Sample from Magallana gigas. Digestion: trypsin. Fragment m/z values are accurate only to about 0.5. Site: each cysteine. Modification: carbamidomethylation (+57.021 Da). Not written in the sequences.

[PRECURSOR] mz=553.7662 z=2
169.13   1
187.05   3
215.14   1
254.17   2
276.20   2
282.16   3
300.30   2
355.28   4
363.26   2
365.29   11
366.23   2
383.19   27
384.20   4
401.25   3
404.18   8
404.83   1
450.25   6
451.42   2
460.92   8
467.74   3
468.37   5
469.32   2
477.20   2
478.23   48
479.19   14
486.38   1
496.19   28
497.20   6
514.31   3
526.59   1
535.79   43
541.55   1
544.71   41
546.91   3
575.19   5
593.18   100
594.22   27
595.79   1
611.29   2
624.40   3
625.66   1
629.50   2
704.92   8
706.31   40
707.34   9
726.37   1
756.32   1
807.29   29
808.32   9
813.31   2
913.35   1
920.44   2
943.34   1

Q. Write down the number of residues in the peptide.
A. The peptide has 10 residues.

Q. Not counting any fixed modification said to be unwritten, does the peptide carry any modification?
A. No reportable modification.

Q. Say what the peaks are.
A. 363.26 (y3 +SEK), 478.23 (y4 +D), 593.18 (y5 +D), 706.31 (y6 +I), 807.29 (y7 +T), 404.18 (y7(2+)), 460.92 (y8(2+) +L), 187.05 (b2 +EG), 300.30 (b3 +L), 401.25 (b4 +T), 514.31 (b5 +I), 629.50 (b6 +D), 575.19 (y5-H2O), 282.16 (b3-H2O), 383.19 (b4-H2O), 496.19 (b5-H2O), 611.29 (b6-H2O), 544.71 (precursor-H2O(2+)), 384.20 (b4-H2O+i), 479.19 (y4+i), 497.20 (b5-H2O+i), 594.22 (y5+i), 707.34 (y6+i), 808.32 (y7+i)

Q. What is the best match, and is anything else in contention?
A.
* EGLTIDDSEK 99%

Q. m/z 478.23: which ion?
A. The ion y4 gives the peak at m/z 478.23; it corresponds to the last 4 residues (DSEK), charge 1+.

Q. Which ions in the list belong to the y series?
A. y3, y4, y5, y6, y7 and y8.

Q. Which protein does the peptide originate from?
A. Endoplasmin (CGI_10025730, K1QX26), residues 881 to 890 (other genes whose proteins hold it: 2).

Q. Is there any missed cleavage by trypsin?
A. Zero.